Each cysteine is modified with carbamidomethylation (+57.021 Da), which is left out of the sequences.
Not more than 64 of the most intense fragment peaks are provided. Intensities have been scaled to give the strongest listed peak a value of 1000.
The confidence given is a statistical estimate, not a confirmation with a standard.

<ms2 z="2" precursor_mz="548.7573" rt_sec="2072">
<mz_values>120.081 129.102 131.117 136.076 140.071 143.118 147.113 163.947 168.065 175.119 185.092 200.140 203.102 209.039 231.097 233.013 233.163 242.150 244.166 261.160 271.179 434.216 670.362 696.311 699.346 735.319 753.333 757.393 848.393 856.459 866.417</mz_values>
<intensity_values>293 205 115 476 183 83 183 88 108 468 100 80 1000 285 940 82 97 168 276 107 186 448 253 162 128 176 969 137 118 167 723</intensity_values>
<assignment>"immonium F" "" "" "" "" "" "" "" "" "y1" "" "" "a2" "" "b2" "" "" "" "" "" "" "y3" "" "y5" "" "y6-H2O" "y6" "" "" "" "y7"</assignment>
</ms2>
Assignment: TEIGFDGW[+15.9949]R
Estimated confidence: favoured
Measured neutral mass: 1095.500 Da

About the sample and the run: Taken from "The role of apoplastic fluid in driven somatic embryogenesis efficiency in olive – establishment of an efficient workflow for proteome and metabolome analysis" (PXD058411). Organism(s): Olea europaea subsp. europaea. Sample conditions: strain: cultivar Galega vulgar, embryogenic line; material: conditioned culture medium (secretome). Digest: trypsin. Analysis was carried out on Orbitrap Exploris 240.